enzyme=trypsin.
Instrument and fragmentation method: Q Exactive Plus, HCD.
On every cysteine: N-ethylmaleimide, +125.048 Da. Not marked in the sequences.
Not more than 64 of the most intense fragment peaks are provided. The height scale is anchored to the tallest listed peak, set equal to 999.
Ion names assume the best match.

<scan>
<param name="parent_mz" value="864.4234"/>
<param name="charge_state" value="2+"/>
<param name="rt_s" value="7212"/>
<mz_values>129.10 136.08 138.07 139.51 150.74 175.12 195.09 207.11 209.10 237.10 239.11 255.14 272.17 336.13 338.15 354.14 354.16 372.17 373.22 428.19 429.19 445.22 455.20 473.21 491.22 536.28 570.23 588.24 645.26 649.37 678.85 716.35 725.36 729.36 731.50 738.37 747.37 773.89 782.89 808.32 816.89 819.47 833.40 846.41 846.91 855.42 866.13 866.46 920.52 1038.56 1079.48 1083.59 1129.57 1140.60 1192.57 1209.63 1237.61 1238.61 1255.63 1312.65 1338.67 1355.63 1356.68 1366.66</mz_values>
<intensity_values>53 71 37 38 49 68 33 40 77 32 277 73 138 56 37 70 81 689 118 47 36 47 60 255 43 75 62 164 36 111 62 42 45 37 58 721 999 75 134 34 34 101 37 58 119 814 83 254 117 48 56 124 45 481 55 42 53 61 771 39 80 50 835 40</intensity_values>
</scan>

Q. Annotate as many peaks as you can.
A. 175.12 = y1, 272.17 = y2, 373.22 = y3, 536.28 = y4, 649.37 = y5, 819.47 = y7, 920.52 = y8, 1083.59 = y9, 1140.60 = y10, 1255.63 = y11, 1356.68 = y12, 678.85 = y12^2+, 747.37 = y13^2+, 782.89 = y14^2+, 372.17 = b3, 473.21 = b4, 588.24 = b5, 645.26 = b6, 808.32 = b7, 1079.48 = b10, 1192.57 = b11, 1355.63 = b12, 255.14 = y2-NH3, 1237.61 = y11-H2O, 1238.61 = y11-NH3, 1338.67 = y12-H2O, 738.37 = y13-H2O^2+, 773.89 = y14-H2O^2+, 354.16 = b3-H2O, 455.20 = b4-H2O, 570.23 = b5-H2O, 207.11 = a2, 445.22 = a4, 855.42 = p-H2O^2+, 209.10 = int. AH, 239.11 = int. HT, 136.08 = imm(Y)

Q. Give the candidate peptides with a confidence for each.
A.
1. YAHTN[Deamidated]GYTGLLYTPR, 0.99

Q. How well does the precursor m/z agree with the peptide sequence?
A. Calculation gives m/z 864.4230, hence an error of +0.4 ppm.

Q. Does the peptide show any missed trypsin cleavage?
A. None.